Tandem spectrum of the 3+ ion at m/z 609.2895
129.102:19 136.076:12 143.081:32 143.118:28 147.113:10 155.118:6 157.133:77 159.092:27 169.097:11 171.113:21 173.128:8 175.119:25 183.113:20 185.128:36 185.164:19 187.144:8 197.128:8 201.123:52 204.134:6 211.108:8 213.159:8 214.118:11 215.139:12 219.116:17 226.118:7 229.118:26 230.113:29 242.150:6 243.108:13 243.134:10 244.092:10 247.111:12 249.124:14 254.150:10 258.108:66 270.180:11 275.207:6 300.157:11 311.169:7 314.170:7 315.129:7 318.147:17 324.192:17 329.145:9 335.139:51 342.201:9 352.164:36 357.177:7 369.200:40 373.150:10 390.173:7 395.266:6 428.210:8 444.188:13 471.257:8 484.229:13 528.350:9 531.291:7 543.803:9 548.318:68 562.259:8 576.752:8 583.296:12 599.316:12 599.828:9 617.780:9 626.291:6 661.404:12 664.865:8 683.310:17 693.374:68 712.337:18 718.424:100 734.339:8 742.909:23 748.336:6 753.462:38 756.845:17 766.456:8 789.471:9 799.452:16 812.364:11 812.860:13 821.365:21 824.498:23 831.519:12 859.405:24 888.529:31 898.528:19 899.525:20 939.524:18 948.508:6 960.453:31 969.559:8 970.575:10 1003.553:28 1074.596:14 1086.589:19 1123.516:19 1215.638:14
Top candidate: ALEFNQYTFEVDH[+57.0215]R
Confidence: 90%
Alternative assignments: nothing close
PTMs: carbamidomethylation on H13; Calculated monoisotopic mass: 1824.8431 Da; Precursor mass error: +1.9 ppm; Explained intensity: 23%; Bonds covered: 12 of 13; Observed mass: 1824.847 Da; Order not fixed by the main ion series: A1-L2
Ions assigned: 136.076 [immonium Y]; 157.133 [a2]; 175.119 [y1]; 185.128 [b2]; 314.170 [b3]; 369.200 [y2]; 484.229 [y3]; 562.259 [y8^2]; 583.296 [y4]; 617.780 [y9-17^2]; 626.291 [y9^2]; 683.310 [y10^2]; 712.337 [y5]; 748.336 [y11-17^2]; 756.845 [y11^2]; 812.364 [y12-18^2]; 812.860 [y12-17^2]; 821.365 [y12^2]; 859.405 [y6]; 960.453 [y7]; 1123.516 [y8]

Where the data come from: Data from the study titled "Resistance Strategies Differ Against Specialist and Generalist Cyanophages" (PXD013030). Peptides were generated by digestion with trypsin. Instrument: Q Exactive (fragmentation by HCD).